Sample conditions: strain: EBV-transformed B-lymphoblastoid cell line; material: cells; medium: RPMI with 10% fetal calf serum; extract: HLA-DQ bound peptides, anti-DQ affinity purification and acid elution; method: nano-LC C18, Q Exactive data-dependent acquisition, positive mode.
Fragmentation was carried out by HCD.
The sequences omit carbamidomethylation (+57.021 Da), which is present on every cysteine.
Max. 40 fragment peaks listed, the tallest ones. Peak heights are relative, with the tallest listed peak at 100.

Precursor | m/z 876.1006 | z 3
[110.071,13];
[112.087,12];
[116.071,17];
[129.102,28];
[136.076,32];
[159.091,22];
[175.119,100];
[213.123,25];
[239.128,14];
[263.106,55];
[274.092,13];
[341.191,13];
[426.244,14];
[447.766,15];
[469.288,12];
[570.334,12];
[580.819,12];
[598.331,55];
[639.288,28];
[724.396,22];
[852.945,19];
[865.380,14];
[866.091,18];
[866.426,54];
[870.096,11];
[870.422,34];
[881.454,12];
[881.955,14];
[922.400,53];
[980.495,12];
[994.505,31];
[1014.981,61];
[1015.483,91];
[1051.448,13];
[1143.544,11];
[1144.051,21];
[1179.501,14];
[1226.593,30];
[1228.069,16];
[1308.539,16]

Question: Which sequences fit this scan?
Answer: {"SPRKEPRAPWIEQEGPEYWDR": "99%"}

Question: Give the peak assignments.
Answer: y1 175.119, y4 639.288, y6 865.380, y7 922.400, y8 1051.448, y9 1179.501, y10 1308.539, y16++ 1014.981, y18++ 1143.544, b3 341.191, b4 469.288, b5 598.331, b7++ 426.244, b12++ 724.396, b14++ 852.945, b15++ 881.454, b17++ 994.505, b20++ 1226.593, a5 570.334, prec-H2O+++ 870.096, prec-NH3+++ 870.422, Imm-R-NH3 112.087, Imm-Y 136.076, Imm-W 159.091, b15++ M+1 881.955, y16++ M+1 1015.483, y18++ M+1 1144.051

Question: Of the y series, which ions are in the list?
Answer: y1, y4, y6, y7, y8, y9, y10, y16 and y18.

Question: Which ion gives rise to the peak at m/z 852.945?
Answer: You are looking at b14++ at m/z 852.945, which corresponds to the first 14 residues (SPRKEPRAPWIEQE), charge 2+.